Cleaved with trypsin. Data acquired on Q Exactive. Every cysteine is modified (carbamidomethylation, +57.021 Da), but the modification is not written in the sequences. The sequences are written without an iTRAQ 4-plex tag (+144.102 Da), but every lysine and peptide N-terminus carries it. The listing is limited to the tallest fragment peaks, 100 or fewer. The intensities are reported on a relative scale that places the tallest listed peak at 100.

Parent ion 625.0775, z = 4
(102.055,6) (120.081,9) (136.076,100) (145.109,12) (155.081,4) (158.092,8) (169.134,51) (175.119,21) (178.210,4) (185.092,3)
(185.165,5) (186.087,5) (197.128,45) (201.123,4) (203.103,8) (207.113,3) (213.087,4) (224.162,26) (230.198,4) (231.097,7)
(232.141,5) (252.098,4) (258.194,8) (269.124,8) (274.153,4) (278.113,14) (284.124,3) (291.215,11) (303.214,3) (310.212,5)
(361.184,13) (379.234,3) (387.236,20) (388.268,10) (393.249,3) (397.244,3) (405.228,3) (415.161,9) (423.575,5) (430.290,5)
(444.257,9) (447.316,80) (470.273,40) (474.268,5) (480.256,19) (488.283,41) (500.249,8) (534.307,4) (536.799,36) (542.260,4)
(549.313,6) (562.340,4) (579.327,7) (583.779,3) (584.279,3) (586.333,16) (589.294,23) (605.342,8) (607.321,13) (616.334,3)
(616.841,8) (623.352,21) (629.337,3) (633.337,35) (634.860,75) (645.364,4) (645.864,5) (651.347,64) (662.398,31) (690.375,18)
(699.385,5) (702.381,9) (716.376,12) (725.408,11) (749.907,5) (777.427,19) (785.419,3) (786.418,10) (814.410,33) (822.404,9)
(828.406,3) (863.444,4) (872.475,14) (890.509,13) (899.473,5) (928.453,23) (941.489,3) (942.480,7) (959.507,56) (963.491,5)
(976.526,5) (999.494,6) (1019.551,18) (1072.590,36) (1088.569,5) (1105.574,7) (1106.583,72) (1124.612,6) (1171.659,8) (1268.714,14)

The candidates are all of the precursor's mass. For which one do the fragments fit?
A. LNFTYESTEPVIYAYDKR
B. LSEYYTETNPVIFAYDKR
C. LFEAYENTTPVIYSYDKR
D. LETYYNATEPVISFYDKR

Which one? D, LETYYNATEPVISFYDKR.

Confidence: 99%
Labelled peaks:
m/z 102.06: imm(E)
m/z 120.08: imm(F)
m/z 136.08: imm(Y)
m/z 145.11: whole tag
m/z 158.09: y1-NH3
m/z 169.13: PV-CO internal
m/z 175.12: y1
m/z 186.09: NA internal
m/z 197.13: PV internal
m/z 201.12: IS internal
m/z 203.10: ET-CO internal
m/z 213.09: ET-H2O internal
m/z 224.16: y2(2+)
m/z 230.20: a1
m/z 231.10: ET internal
m/z 258.19: b1
m/z 278.11: YN internal
m/z 310.21: PVI internal
m/z 387.24: b2
m/z 397.24: PVIS internal
m/z 423.58: y9(3+)
m/z 430.29: y2-NH3
m/z 447.32: y2
m/z 470.27: b3-H2O
m/z 480.26: y6(2+)
m/z 488.28: b3
m/z 536.80: y7(2+)
m/z 562.34: y3
m/z 586.33: y8(2+)
m/z 623.35: a4
m/z 633.34: b4-H2O
m/z 634.86: y9(2+)
m/z 651.35: b4
m/z 690.38: y10-H2O(2+)
m/z 699.39: y10(2+)
m/z 725.41: y4
m/z 749.91: y11(2+)
m/z 785.42: y12(2+)
m/z 786.42: a5
m/z 814.41: b5
m/z 872.48: y5
m/z 928.45: b6
m/z 941.49: y6-H2O
m/z 942.48: y6-NH3
m/z 959.51: y6
m/z 999.49: b7
m/z 1072.59: y7
m/z 1171.66: y8
m/z 1268.71: y9